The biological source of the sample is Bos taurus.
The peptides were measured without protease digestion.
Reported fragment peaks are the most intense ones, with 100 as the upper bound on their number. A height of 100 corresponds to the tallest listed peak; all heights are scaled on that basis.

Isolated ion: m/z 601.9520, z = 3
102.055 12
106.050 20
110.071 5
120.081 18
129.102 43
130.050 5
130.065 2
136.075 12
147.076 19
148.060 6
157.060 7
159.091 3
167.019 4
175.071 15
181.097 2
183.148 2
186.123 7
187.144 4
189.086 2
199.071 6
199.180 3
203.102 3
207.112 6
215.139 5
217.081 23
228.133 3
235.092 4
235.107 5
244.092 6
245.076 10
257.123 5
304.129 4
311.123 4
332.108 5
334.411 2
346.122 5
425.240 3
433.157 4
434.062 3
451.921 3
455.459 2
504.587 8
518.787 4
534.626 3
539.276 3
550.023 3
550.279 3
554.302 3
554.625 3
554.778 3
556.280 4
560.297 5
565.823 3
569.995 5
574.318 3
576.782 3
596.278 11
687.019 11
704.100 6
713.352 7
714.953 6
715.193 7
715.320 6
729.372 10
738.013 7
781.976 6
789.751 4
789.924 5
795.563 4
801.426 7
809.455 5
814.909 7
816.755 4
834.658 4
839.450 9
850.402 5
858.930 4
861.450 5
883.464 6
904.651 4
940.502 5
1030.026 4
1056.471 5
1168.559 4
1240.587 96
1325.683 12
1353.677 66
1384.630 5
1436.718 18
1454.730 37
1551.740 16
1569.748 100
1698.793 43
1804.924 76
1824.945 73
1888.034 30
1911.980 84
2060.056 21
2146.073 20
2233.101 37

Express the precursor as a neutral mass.
It is 1802.834 Da, since (m/z − 1.00728) × 3 gives that value.

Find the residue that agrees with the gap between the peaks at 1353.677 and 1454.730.
For a gap of 101.053, the match is threonine (T), with residue mass 101.048.

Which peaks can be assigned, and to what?
106.050 y1
235.092 y2
186.123 b2
801.426 b8
556.280 b10 2+
1240.587 b11
1353.677 b12
1454.730 b13
1569.748 b14
1698.793 b15
217.081 y2-H2O
332.108 y3-H2O
433.157 y4-H2O
715.320 y12-NH3 2+
1436.718 b13-H2O
1551.740 b14-H2O
1325.683 a12
596.278 parent-NH3 3+
346.122 internal-TDE
102.055 E immonium
120.081 F immonium
136.075 Y immonium

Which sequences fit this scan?
GKGDSSIRYFEITDES, probability 0.99